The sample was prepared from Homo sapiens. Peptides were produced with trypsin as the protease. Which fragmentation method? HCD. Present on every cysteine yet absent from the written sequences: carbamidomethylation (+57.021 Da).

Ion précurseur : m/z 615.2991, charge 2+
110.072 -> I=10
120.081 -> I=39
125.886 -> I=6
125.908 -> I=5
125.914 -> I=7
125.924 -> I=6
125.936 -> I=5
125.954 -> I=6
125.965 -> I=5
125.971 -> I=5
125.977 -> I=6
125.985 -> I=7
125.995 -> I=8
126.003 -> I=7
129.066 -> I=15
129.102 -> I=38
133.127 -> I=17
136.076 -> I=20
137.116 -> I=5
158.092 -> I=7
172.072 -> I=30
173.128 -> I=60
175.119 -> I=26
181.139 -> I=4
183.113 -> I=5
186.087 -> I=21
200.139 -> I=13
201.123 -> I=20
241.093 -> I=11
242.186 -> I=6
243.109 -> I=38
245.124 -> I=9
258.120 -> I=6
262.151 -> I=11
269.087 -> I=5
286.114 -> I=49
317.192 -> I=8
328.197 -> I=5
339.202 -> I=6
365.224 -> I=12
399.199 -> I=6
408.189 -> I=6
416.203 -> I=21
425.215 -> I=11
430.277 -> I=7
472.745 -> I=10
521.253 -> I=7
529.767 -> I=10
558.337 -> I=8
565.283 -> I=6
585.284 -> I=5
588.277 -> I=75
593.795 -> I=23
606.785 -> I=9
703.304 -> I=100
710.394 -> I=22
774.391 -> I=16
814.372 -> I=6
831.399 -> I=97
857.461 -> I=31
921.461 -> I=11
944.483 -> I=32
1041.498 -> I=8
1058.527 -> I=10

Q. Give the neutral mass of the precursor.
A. Multiplying (m/z − 1.00728) by 2 gives a neutral mass of 1228.584 Da.

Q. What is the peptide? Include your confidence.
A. (+43.01)-GANLKDYYSR, 99%

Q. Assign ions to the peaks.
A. y1+ at 175.12 | y2+ at 262.15 | y3+ at 425.22 | y4+ at 588.28 | y5+ at 703.30 | y6+ at 831.40 | y6++ at 416.20 | y7+ at 944.48 | y7++ at 472.75 | y8+ at 1058.53 | y8++ at 529.77 | y9++ at 565.28 | b2+ at 172.07 | b3+ at 286.11 | b4+ at 399.20 | y1-NH3+ at 158.09 | y2-NH3+ at 245.12 | y3-NH3+ at 408.19 | y6-NH3+ at 814.37 | y8-NH3+ at 1041.50 | y8-NH3++ at 521.25 | b3-NH3+ at 269.09 | a3+ at 258.12 | precursor-NH3++ at 606.79 | internal-AN at 186.09 | internal-LK at 242.19 | Y immonium at 136.08